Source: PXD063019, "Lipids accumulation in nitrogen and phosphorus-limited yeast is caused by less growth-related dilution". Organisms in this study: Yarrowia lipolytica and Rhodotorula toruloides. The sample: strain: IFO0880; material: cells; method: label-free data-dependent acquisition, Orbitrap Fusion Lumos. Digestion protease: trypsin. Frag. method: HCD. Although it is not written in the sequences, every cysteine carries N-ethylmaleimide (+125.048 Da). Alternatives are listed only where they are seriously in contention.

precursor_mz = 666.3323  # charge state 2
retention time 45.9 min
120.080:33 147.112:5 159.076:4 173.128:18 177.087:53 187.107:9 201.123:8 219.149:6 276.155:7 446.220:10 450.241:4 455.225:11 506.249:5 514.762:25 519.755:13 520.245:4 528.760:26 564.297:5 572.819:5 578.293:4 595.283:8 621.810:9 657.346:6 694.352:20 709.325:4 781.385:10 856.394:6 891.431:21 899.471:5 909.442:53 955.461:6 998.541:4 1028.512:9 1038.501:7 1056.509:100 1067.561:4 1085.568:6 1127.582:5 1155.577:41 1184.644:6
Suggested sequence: TVQEHVSQFVSA
Assignment confidence: 99%
Not ruled out: none close
Modified residues: none | Calculated mass: 1330.6517 Da | Matched intensity: 82% | Bond coverage: 8 of 11 | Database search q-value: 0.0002 | Measured neutral mass: 1330.650 Da
Explained peaks:
b9 1056.509
b8 909.442
y2 177.087
b10 1155.577
imm(F) 120.080
b9^2 528.760
b8-H2O 891.431
b6 694.352
a2 173.128
b9-H2O^2 519.755
b8^2 455.225
b7 781.385
b8-H2O^2 446.220
b11^2 621.810
a9 1028.512
int VS 187.107
b5 595.283
b2 201.123
y3 276.155
b9-H2O 1038.501
a10 1127.582
b10^2 578.293
y2-H2O 159.076
b9-NH3^2 520.245
Probably mixed in: RPLNEFAAVSVK/2 at m/z 665.88, with y1 147.112, b8 899.471, b9 998.541, b10 1085.568, b11 1184.644